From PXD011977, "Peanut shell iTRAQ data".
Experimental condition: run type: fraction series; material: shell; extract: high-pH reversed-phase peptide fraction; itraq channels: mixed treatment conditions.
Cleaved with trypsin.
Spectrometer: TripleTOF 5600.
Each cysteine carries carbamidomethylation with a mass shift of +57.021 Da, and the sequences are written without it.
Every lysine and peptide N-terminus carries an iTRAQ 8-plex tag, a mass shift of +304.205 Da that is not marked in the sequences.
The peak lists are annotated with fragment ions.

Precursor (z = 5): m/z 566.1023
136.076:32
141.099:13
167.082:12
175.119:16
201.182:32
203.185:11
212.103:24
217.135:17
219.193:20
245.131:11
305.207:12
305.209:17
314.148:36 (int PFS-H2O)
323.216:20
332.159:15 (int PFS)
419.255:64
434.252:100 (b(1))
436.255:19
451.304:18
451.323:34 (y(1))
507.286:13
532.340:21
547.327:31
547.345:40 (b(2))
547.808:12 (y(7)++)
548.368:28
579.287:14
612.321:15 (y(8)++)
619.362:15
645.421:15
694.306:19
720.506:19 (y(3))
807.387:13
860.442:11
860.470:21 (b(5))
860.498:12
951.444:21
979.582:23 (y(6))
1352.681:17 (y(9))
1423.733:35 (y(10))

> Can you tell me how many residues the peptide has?
Residues: 20.

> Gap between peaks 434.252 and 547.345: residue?
Subtraction gives 113.093, which matches the residue mass of leucine or isoleucine (L/I) (113.084).

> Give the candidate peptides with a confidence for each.
1. ELPSEPFSLVAEEDSGDLRK	0.99

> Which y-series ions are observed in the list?
y1, y3, y6, y7, y8, y9 and y10.